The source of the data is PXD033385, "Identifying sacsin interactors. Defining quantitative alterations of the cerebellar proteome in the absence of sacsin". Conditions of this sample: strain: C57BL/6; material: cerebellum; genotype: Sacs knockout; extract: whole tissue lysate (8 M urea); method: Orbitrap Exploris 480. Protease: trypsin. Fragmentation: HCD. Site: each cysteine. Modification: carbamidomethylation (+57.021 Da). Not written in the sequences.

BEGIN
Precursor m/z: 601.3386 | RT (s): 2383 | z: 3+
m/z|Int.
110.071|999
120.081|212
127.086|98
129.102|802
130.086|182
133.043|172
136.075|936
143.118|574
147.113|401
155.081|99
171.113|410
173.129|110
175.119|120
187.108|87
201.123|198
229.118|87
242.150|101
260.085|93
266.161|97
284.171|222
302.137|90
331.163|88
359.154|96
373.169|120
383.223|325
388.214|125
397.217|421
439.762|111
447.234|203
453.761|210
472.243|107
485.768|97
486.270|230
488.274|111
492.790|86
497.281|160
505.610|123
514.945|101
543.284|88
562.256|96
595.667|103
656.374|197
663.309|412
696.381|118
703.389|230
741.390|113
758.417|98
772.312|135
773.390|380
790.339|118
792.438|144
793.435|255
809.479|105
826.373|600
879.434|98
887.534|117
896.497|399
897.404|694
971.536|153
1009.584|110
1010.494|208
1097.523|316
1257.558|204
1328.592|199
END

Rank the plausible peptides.
GLRDLTHLSLANNHIK [0.95]

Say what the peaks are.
{"immonium H": 110.07, "y1-18": 129.10, "y1-17": 130.09, "a2": 143.12, "y1": 147.11, "b2": 171.11, "b7-18^2+": 388.21, "b7^2+": 397.22, "b8^2+": 453.76, "internal RDLT": 486.27, "b9-18^2+": 488.27, "b9^2+": 497.28, "prec-17^3+": 595.67, "b6": 656.37, "y6": 696.38, "b13^2+": 703.39, "y7-17": 792.44, "b7": 793.44, "y7": 809.48, "y8": 896.50, "y9": 1009.58}

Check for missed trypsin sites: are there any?
1, located after R3.